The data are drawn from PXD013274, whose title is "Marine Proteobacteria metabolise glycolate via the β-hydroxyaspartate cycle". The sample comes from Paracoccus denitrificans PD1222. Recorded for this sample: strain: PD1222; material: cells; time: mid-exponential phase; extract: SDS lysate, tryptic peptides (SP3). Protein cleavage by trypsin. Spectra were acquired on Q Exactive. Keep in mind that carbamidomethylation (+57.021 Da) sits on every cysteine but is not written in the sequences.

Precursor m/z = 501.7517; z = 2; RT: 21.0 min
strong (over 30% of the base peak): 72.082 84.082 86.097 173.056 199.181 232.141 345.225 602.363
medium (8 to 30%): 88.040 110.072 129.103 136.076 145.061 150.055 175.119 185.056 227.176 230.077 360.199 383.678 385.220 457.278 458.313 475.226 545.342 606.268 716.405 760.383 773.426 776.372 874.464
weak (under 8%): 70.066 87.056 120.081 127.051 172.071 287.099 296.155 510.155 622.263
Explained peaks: 175.119 (y1) | 232.141 (y2) | 345.225 (y3) | 458.313 (y4) | 545.342 (y5) | 602.363 (y6) | 716.405 (y7) | 773.426 (y8) | 173.056 (b2) | 230.077 (b3) | 287.099 (b4) | 88.040 (a1) | 145.061 (a2) | 172.071 (internal GN) | 199.181 (internal II-CO) | 227.176 (internal II) | 86.097 (immonium L/I) | 87.056 (immonium N)
Sequence: DGGGNGSIIGR, probability 0.99
Calculated monoisotopic mass: 1001.4890 Da | Mass error: -0.2 ppm | Explained intensity: 60% | Bonds covered: 9 of 10 | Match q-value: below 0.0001 | Observed mass: 1001.489 Da | Stretches of unproven order: D1-G2